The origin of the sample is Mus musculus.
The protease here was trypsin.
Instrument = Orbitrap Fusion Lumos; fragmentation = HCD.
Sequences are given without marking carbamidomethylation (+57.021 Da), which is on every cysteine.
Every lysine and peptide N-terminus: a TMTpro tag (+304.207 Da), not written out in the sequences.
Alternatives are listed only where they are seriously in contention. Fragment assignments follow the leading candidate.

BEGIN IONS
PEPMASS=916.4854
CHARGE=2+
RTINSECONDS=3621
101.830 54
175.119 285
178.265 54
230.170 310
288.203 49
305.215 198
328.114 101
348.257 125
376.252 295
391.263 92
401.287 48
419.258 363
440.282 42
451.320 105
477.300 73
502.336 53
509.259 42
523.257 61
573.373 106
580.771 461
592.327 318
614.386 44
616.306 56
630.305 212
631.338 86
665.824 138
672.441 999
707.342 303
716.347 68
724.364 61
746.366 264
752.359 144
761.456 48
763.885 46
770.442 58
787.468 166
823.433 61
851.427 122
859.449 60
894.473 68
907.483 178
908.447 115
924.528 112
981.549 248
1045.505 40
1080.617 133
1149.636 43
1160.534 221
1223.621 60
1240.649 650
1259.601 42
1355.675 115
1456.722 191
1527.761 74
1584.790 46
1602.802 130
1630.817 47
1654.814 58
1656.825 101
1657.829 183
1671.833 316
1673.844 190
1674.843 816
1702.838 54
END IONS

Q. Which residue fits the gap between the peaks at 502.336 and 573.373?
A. Here the gap is 71.037, a match for alanine (A) with its residue mass of 71.037.

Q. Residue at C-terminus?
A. Arginine [R].

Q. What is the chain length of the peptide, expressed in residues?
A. Its length is 14 residues.

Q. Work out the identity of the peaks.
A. 175.12: y1, 288.20: y2, 401.29: y3, 502.34: y4, 573.37: y5, 672.44: y6, 787.47: y7, 924.53: y8, 981.55: y9, 1080.62: y10, 1240.65: y11, 1355.68: y12, 1456.72: y13, 376.25: b1, 477.30: b2, 592.33: b3, 752.36: b4, 851.43: b5, 908.45: b6, 1045.51: b7, 523.26: b7^2, 1160.53: b8, 580.77: b8^2, 1259.60: b9, 630.31: b9^2, 665.82: b10^2, 716.35: b11^2, 770.44: y7-NH3, 1223.62: y11-NH3, 707.34: b11-H2O^2, 763.89: b12-H2O^2, 348.26: a1, 724.36: a4, 823.43: a5, 907.48: precursor-H2O^2, 305.22: whole tag

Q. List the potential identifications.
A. ATDCVGHDVATLLR
Chance of being right: 0.99

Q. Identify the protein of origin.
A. Hexokinase-1 (Hk1, P17710), residues 681 to 694.

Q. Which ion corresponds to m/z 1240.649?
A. Assignment for m/z 1240.649: y11, i.e. the last 11 residues (CVGHDVATLLR), charge 1+.